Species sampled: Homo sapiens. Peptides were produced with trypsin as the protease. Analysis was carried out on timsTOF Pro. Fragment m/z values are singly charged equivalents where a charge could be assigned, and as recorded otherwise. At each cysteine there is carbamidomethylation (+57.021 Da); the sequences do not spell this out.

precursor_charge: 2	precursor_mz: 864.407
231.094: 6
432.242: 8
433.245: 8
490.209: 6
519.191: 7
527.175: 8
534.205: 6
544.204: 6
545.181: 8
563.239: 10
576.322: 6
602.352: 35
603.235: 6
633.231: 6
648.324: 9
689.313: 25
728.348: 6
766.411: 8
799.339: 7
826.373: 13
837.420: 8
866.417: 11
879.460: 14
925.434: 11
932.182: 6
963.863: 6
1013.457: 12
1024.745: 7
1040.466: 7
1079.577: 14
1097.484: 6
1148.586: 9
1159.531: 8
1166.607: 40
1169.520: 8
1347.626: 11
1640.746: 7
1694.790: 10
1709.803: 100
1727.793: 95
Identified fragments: 432.242 is y4, 544.204 is b4-H2O, 545.181 is b4-NH3, 602.352 is y6, 879.460 is y8, 1079.577 is y10, 1166.607 is y11
Best hit: QCSWSSLNYGIDLGK
Estimated confidence: probable, 90%
Could also be: none close
Modified residues: only the fixed ones | Formula: C75H114N20O25S | Calculated monoisotopic mass: 1726.7985 Da | Matched intensity: 21% | Bonds covered: 5 of 14 | Protein match: Collagen triple helix repeat-containing protein 1 (CTHRC1, Q96CG8) | Species: Homo sapiens | Measured neutral mass: 1726.799 Da | Residues whose order the peaks leave open: Q1-W4, S6-L7, N8-Y9, G10-I11, D12-K15